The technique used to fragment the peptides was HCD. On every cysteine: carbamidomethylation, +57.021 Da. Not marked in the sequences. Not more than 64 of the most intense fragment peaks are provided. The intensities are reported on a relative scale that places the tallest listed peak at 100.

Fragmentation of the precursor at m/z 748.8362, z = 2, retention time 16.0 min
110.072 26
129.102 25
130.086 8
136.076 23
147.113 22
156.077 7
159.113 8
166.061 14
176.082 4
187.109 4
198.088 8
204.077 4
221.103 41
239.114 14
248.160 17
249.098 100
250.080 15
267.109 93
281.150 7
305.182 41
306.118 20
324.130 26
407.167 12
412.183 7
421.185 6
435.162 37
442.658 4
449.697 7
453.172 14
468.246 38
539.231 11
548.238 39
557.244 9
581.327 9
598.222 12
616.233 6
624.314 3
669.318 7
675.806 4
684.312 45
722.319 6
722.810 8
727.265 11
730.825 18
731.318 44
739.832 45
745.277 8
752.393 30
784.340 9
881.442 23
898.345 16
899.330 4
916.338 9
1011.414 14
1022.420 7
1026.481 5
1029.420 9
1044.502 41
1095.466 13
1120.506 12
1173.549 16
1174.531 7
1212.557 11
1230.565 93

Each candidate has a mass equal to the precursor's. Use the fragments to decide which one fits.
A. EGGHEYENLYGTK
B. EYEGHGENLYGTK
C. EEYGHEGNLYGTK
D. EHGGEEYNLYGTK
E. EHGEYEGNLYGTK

Option E, EHGEYEGNLYGTK. Matched b and y ions stand at 8 for A, 10 for B, 12 for C, 12 for D and 18 for E.

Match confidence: 0.99
Fragment assignments: 249.098: b2-H2O | 1230.565: y11 | 267.109: b2 | 739.832: p-H2O++ | 684.312: y12++ | 1044.502: y9 | 305.182: y3 | 468.246: y4 | 435.162: b4-H2O | 752.393: y7 | 110.072: imm H | 324.130: b3 | 129.102: y1-H2O | 136.076: imm Y | 881.442: y8 | 147.113: y1 | 306.118: b3-H2O | 248.160: y2 | 1173.549: y10 | 898.345: b8-H2O | 453.172: b4 | 239.114: a2 | 1011.414: b9-H2O | 598.222: b5-H2O | 727.265: b6-H2O | 1212.557: y11-H2O | 1029.420: b9 | 916.338: b8 | 581.327: y5 | 130.086: y1-NH3 | 745.277: b6 | 616.233: b5 | 1026.481: y9-H2O | 675.806: y12-NH3++ | 899.330: b8-NH3